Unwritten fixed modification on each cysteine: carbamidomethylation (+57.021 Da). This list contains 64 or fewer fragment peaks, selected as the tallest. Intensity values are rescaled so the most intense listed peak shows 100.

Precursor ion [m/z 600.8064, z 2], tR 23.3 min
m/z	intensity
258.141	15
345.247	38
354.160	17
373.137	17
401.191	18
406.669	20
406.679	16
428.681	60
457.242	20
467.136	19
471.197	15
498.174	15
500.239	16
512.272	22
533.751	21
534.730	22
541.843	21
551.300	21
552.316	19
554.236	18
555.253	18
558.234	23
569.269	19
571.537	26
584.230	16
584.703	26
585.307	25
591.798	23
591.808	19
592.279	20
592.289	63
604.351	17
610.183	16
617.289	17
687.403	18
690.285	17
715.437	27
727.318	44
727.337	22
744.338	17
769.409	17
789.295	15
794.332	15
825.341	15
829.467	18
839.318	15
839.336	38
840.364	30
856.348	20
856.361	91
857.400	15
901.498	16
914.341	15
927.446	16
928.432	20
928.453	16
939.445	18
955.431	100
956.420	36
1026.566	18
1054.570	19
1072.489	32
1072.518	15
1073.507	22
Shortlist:
1) KY(+79.97)NLQEVVK, firm
Share of listed intensity explained: 34%
Bond coverage: 6 of 8
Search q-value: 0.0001
From protein: THUMP domain-containing protein 1 (THUMPD1, Q9NXG2)
Precursor neutral mass: 1199.598 Da
Stretches of unproven order: L4-Q5, V8-K9
Ions assigned:
- 345.247: y3
- 428.681: b6²⁺
- 591.798: parent-H2O²⁺
- 592.289: parent-NH3²⁺
- 715.437: y6
- 727.318: b5
- 829.467: y7
- 839.336: b6-NH3
- 856.361: b6
- 955.431: b7
- 1072.518: y8

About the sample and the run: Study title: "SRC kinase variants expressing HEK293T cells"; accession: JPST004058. The sample analysed here came from Homo sapiens. The sample: strain: HEK293T; material: cell lysate; extract: TiO2 phosphopeptide enrichment. Protein cleavage by trypsin.